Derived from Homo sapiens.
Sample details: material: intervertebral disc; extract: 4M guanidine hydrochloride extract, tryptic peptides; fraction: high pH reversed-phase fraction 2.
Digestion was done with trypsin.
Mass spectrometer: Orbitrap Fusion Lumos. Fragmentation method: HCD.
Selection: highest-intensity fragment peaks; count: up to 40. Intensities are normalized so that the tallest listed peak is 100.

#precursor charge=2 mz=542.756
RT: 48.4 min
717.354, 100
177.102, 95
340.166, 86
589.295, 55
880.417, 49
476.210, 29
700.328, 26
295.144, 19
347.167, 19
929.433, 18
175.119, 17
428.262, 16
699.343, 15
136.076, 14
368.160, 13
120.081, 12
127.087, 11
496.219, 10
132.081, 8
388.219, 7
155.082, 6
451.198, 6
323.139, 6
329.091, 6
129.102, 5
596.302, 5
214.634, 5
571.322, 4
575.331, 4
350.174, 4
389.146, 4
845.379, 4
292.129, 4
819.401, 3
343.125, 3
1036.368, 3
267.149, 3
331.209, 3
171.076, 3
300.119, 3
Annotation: 175.119 y1; 347.167 y3; 476.210 y4; 589.295 y5; 717.354 y6; 880.417 y7; 368.160 b2; 496.219 b3; 699.343 y6-H2O; 700.328 y6-NH3; 350.174 y6-H2O 2+; 177.102 a1; 340.166 a2; 292.129 YQ internal; 120.081 immonium F; 136.076 immonium Y
Likeliest peptide: (cam)-FYQIEGDR (prob. 85%)
Molecular formula: C48H69N13O16 | Theoretical neutral mass: 1083.4985 Da | Intensity explained: 78% | Bond coverage: 6 of 7 | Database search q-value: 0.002 | Protein's organism: Homo sapiens | Neutral mass: 1083.497 Da | Order not shown by the fragments: G6-D7